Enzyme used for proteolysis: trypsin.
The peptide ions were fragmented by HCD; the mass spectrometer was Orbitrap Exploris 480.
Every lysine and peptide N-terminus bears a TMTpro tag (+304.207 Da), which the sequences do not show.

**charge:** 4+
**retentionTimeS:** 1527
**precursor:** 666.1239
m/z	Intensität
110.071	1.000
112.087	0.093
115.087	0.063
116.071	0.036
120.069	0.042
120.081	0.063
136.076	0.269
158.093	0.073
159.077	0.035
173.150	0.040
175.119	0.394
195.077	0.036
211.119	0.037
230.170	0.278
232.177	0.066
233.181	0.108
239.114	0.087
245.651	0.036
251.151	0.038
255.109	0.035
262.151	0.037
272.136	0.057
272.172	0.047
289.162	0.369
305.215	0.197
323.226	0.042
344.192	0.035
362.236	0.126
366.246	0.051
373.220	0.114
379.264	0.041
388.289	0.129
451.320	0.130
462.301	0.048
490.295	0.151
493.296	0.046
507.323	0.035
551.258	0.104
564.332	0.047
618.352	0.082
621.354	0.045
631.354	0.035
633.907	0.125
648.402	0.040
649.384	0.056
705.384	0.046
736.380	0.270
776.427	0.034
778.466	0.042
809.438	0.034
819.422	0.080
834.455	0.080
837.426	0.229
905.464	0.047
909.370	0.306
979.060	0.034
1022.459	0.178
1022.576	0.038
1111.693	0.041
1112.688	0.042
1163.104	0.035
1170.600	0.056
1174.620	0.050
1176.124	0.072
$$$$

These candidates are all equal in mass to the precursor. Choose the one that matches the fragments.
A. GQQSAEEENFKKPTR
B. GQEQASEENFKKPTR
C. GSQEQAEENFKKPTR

A, sequence GQQSAEEENFKKPTR. b and y ions with a match: 11 for A, 6 for B and 5 for C.

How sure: almost certain, 99%
What each peak is: immonium R-NH3 112.087; immonium F 120.081; y_1-NH3 158.093; y_1 175.119; cleaved tag 305.215; b_1 362.236; y_3 373.220; y_6+++ 462.301; b_2 490.295; b_3 618.352; b_4 705.384; b_5 776.427; b_6 905.464; y_11++ 979.060; y_12++ 1022.576